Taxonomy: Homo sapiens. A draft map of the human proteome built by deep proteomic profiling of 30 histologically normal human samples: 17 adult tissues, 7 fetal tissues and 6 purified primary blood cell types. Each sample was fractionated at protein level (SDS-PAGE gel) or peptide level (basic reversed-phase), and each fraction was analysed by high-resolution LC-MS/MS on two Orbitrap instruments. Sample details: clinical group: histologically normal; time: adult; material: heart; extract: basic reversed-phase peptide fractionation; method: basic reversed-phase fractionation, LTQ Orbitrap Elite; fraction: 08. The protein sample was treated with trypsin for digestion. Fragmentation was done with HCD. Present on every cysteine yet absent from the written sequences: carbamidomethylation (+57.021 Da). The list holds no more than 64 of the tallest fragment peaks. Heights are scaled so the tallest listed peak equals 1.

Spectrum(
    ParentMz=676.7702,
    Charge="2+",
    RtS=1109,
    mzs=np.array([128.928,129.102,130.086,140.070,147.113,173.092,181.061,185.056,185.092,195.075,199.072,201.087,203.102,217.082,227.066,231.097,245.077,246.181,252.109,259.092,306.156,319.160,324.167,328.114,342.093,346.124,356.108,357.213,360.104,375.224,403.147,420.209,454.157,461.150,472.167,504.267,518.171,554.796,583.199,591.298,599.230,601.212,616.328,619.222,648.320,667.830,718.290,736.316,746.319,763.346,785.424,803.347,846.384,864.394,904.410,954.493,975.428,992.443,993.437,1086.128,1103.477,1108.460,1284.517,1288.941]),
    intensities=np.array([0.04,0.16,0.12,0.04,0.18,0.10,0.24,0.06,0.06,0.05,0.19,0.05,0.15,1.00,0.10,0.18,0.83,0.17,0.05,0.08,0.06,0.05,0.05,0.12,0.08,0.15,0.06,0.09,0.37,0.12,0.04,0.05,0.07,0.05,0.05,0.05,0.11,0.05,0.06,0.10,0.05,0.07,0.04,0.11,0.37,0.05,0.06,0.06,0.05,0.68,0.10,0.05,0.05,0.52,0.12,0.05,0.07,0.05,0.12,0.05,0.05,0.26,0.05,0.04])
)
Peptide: DEDETDGSEEVK
Match confidence: confident
Modified residues: none; Error: -0.3 ppm; Intensity explained: 72%; Bond coverage: 10 of 11; Source protein: Protein phosphatase 1 regulatory subunit 12B (PPP1R12B, O60237); Position in protein: 816-827
Fragment assignments:
  129.102 y1-H2O
  130.086 y1-NH3
  147.113 y1
  203.102 internal ET-CO
  217.082 a2
  227.066 b2-H2O
  231.097 internal ET
  245.077 b2
  246.181 y2
  259.092 internal EE
  328.114 internal DET-H2O
  342.093 b3-H2O
  346.124 internal DET
  357.213 y3-H2O
  360.104 b3
  375.224 y3
  403.147 internal ETDG
  461.150 internal DETD
  504.267 y4
  591.298 y5
  648.320 y6
  746.319 y7-NH3
  763.346 y7
  846.384 y8-H2O
  864.394 y8
  975.428 y9-H2O
  993.437 y9
  1108.460 y10